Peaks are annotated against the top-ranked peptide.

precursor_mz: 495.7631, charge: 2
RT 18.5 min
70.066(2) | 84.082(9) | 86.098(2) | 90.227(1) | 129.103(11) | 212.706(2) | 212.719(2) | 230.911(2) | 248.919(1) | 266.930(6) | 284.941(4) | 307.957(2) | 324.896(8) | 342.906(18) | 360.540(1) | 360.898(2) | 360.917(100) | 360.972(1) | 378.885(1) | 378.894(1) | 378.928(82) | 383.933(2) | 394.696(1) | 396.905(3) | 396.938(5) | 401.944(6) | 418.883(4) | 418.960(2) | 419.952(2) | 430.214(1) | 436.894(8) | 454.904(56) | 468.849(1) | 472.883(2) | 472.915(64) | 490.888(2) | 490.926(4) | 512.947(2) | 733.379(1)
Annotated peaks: 733.379 y(7), 394.696 b(7)(2+), 430.214 b(8)(2+), 84.082 Imm-K-NH3, 86.098 Imm-L/I
Peptide call: KEAESKDAL - 90%
Monoisotopic mass: 989.5029 Da; Precursor error: +8.8 ppm; Explained intensity: 3%

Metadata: Species of origin: Homo sapiens. Recorded for this sample: strain: HAP1; material: cultured cells; extract: HLA class I immunopeptides (W6/32 immunoprecipitation). Was there a digestion step? No, the peptides were measured without protease treatment. Setup: Q Exactive HF, HCD.